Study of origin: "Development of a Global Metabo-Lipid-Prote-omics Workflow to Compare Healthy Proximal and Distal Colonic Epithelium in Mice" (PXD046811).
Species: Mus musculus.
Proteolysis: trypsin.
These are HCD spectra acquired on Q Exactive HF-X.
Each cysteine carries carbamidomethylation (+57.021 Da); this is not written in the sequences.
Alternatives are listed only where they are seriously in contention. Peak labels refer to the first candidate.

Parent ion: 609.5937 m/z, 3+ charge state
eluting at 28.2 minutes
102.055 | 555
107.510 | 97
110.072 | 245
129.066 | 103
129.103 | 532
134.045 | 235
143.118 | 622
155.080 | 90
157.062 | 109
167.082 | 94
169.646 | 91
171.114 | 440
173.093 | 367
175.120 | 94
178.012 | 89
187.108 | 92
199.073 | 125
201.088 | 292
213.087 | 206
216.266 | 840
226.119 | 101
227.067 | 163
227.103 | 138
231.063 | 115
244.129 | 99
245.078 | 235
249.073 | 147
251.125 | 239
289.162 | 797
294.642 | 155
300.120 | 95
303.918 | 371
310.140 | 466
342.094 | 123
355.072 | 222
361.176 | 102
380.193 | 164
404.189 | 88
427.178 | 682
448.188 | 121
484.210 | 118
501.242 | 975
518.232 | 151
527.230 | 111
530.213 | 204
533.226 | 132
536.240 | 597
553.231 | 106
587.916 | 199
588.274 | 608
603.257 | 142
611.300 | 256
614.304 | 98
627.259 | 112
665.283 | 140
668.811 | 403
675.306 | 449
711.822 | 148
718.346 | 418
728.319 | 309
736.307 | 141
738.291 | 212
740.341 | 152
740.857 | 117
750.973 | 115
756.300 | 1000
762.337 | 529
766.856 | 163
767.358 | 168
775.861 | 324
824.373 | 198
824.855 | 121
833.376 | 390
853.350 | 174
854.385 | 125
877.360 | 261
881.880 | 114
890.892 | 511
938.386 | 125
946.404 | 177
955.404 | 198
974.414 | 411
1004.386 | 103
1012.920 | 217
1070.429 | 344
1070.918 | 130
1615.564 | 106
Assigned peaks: 175.120 y1 +R, 289.162 y2 +N, 404.189 y3 +D, 501.242 y4 +P, 251.125 y4(2+), 588.274 y5 +S, 294.642 y5(2+), 675.306 y6 +S, 762.337 y7 +S, 877.360 y8 +D, 974.414 y9 +P, 536.240 y10(2+) +P, 380.193 b3 +LEH, 627.259 b5 +SC, 756.300 b6 +E, 853.350 b7 +P, 427.178 b7(2+), 484.210 y4-NH3, 527.230 y10-H2O(2+), 738.291 b6-H2O, 300.120 int PDS, 310.140 int PPD, 102.055 E immonium, 110.072 H immonium
Ranking: {"LEHSCEPPDSSSPDNR": "99%"}
Modifications: only the fixed ones; Backbone bonds with an ion: 12 of 15; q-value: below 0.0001; From protein: Interleukin-1 receptor-associated kinase 4 (Irak4, Q8R4K2); Protein positions: 141-156; Measured neutral mass: 1825.759 Da; Residues the ladder does not order: L1-H3, S4-C5